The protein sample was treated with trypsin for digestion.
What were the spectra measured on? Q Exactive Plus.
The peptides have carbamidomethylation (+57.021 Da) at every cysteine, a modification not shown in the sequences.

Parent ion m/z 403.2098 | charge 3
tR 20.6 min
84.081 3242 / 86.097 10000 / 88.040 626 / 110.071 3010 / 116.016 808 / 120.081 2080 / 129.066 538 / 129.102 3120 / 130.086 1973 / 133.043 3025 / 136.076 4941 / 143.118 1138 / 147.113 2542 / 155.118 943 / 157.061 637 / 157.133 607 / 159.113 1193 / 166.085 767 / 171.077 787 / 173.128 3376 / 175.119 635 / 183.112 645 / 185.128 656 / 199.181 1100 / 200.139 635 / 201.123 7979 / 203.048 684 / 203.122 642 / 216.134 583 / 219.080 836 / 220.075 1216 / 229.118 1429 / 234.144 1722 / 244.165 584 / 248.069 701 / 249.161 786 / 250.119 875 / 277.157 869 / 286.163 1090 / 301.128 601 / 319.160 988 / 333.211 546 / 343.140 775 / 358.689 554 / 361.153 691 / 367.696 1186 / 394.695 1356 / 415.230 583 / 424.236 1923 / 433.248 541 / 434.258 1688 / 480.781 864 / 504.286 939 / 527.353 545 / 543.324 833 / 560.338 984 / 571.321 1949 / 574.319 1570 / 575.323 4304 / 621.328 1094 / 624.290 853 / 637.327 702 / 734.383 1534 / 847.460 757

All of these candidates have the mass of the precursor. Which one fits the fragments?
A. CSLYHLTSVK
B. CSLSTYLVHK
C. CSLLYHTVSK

Choice C, CSLLYHTVSK. Matched b and y ions: 8 for A, 6 for B and 13 for C.

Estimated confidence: 99%
Assigned peaks: 147.113 = y1 +K, 234.144 = y2 +S, 333.211 = y3 +V, 434.258 = y4 +T, 571.321 = y5 +H, 286.163 = y5++, 734.383 = y6 +Y, 367.696 = y6++, 847.460 = y7 +L, 424.236 = y7++, 480.781 = y8++ +L, 248.069 = b2 +CS, 361.153 = b3 +L, 129.102 = y1-H2O, 130.086 = y1-NH3, 216.134 = y2-H2O, 277.157 = y5-H2O++, 358.689 = y6-H2O++, 415.230 = y7-H2O++, 343.140 = b3-H2O, 133.043 = a1, 220.075 = a2, 173.128 = internal-SL-CO, 183.112 = internal-SL-H2O, 201.123 = internal-SL, 301.128 = internal-YH, 84.081 = K-NH3 immonium, 86.097 = L/I immonium, 110.071 = H immonium, 136.076 = Y immonium